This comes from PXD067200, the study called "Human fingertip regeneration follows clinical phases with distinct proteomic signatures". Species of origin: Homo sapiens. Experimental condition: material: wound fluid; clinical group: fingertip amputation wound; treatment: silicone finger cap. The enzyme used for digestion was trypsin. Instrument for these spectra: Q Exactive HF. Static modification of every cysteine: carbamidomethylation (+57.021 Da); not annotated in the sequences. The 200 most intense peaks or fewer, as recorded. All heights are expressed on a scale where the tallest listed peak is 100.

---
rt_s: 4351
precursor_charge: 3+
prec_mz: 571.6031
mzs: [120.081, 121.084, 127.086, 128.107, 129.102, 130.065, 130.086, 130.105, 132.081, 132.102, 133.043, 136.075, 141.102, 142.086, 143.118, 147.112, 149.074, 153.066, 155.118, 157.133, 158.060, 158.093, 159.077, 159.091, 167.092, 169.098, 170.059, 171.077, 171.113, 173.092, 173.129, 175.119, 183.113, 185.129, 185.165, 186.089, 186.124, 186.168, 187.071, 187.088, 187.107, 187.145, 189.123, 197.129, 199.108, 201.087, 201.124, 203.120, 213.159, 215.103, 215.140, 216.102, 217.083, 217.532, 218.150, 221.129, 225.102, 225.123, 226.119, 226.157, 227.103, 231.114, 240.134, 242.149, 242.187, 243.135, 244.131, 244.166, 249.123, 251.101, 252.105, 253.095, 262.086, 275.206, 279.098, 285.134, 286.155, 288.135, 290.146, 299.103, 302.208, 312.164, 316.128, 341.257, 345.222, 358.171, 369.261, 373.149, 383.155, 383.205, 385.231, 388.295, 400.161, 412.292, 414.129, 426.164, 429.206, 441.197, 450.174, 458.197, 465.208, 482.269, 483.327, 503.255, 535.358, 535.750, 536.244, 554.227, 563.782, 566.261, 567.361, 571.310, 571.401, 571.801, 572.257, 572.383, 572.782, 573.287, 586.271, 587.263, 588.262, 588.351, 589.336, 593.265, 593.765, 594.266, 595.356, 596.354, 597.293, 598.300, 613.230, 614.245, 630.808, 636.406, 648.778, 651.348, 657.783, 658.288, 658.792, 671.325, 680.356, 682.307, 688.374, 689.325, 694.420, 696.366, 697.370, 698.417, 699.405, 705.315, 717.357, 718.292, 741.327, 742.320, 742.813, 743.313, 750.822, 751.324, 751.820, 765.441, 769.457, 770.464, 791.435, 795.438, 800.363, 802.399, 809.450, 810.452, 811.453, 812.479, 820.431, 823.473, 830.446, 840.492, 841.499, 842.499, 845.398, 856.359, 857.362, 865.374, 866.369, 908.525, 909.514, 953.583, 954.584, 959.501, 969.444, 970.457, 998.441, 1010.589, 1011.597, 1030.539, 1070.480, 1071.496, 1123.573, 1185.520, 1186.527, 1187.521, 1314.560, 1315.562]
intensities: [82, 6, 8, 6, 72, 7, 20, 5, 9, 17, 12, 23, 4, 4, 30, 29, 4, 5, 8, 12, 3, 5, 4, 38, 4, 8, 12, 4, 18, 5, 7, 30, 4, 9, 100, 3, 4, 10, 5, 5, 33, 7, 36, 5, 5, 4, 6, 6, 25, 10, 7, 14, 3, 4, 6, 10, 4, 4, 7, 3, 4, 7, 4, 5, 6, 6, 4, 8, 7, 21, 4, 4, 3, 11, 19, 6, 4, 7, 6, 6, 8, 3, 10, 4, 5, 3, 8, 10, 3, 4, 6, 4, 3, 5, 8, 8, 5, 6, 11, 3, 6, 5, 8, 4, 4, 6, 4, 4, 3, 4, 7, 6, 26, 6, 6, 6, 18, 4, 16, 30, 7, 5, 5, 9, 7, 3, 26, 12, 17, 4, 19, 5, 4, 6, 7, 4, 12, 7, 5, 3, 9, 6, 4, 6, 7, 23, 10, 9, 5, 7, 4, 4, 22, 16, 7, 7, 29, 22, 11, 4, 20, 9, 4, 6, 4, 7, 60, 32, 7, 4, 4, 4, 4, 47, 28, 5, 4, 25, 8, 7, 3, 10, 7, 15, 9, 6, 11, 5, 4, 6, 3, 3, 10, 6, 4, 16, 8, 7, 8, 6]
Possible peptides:
1. LVWEDTLDKYCDR, firm, 99%
Precursor error: -0.1 ppm; Cleavages seen: 12 of 12; Organism: Homo sapiens; Precursor neutral mass: 1711.787 Da; Order not fixed by the main ion series: none
Annotation: a2 185.165, immonium W 159.091, y1 175.119, y11^2 750.822, y6 856.359, b2 213.159, immonium Y 136.075, y5 741.327, y11^2+i 751.324, y4 613.230, y9 1185.520, y11-NH3^2 742.320, immonium C(cam) 133.043, y10^2 657.783, y3 450.174, y7 969.444, y11^2+2i 751.820, y8 1070.480, a2+i 186.168, y9^2 593.265, y10 1314.560, y9+i 1186.527, y6+i 857.362, y10^2+i 658.288, y9+2i 1187.521, y10-H2O^2 648.778, y9^2+i 593.765, y8^2 535.750, y2 290.146, y10+i 1315.562, y1-NH3 158.093, y10^2+2i 658.792, y12^2 800.363, y9^2+2i 594.266
Another precursor seems to contribute: KLVAASQAALGL (2+, m/z 571.35): y1 132.102, y2 189.123, b2 242.187, y3 302.208, b4 412.292, b5 483.327, b7 698.417, b8 769.457, b9 840.492